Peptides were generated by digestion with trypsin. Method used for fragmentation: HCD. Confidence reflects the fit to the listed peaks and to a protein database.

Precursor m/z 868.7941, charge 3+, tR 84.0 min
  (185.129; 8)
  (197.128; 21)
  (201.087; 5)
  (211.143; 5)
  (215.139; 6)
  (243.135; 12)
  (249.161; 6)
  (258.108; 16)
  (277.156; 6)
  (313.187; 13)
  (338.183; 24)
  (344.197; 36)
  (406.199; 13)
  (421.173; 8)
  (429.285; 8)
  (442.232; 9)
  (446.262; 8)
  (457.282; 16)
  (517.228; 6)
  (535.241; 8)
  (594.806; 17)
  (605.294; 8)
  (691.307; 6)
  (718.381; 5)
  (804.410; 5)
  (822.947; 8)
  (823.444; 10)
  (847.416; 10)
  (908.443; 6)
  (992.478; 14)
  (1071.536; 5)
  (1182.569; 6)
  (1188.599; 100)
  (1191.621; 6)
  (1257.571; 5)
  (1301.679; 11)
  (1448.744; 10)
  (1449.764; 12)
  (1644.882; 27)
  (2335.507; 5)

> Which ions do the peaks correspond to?
338.183 y2 +YR, 691.307 y5 +THD, 804.410 y6 +I, 992.478 y8 +TS, 1188.599 y10 +PV, 594.806 y10^2+, 1301.679 y11 +L, 1448.744 y12 +F, 1644.882 y14 +PV, 822.947 y14^2+, 185.129 b2 +AI, 313.187 b3 +Q, 442.232 b4 +E, 605.294 b5 +Y, 718.381 b6 +L, 847.416 b7 +E, 197.128 internal PV, 211.143 internal IP, 215.139 internal IT, 243.135 internal LE, 249.161 internal YL-28, 258.108 internal QE, 277.156 internal YL, 344.197 internal PVF, 406.199 internal EYL, 421.173 internal QEY, 457.282 internal IPVF, 535.241 internal EYLE, 823.444 y14^2+ 13C

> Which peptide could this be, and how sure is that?
* AIQEYLEIPVFLPVTSITHDYR - high, 95%

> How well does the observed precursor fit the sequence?
Referenced to the computed m/z of 868.7951, the error is -1.2 ppm.

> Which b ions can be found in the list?
b2, b3, b4, b5, b6 and b7.

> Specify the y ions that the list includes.
y2, y5, y6, y8, y10, y11, y12 and y14.

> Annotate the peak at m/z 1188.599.
The peak at m/z 1188.599 is assigned to y10, which represents the last 10 residues (PVTSITHDYR), charge 1+.